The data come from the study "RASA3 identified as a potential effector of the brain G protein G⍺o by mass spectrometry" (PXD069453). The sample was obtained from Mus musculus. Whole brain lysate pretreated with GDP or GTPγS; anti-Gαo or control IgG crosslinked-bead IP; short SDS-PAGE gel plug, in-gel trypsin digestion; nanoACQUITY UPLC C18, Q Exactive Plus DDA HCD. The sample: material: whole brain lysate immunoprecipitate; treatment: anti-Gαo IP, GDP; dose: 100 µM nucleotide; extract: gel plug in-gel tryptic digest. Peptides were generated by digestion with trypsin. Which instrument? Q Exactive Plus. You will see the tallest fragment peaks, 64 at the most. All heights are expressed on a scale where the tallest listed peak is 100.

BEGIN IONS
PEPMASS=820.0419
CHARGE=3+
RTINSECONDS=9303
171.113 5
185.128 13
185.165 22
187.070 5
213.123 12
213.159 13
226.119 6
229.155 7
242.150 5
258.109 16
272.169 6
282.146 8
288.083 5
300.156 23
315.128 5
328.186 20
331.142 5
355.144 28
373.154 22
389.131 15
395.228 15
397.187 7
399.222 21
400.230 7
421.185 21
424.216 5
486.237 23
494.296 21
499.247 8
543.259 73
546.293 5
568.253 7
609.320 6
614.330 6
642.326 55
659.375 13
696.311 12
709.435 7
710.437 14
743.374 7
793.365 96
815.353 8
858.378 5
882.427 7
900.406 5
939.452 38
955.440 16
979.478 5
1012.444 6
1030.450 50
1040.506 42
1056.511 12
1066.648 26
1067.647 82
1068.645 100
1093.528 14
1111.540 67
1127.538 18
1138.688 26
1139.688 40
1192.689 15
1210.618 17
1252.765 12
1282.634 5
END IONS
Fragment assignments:
543.26,b5
1111.54,y10
642.33,b6
1030.45,b10
1040.51,y9
939.45,y8
355.14,b3-H2O
486.24,b4
373.15,b3
494.30,y4
1210.62,y11
389.13,internal TDDG
1093.53,y10-H2O
185.13,a2
213.12,b2
743.37,b7
882.43,y7
609.32,y5
1012.44,b10-H2O
614.33,a6
288.08,internal DDG
242.15,internal AVA
858.38,y16²⁺
331.14,internal C(+57.02)LG
Likeliest peptide: (+26.02)-VSC(+57.02)LGVTDDGM(+15.99)AVATGSWDSFLK [0.90]
Share of listed intensity explained: 42%
Backbone bonds with an ion: 14 of 22
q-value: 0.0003
Measured neutral mass: 2457.104 Da
Order not fixed by the main ion series: V1-S2, D8-G10, M11-A12, S17-W18, S20-K23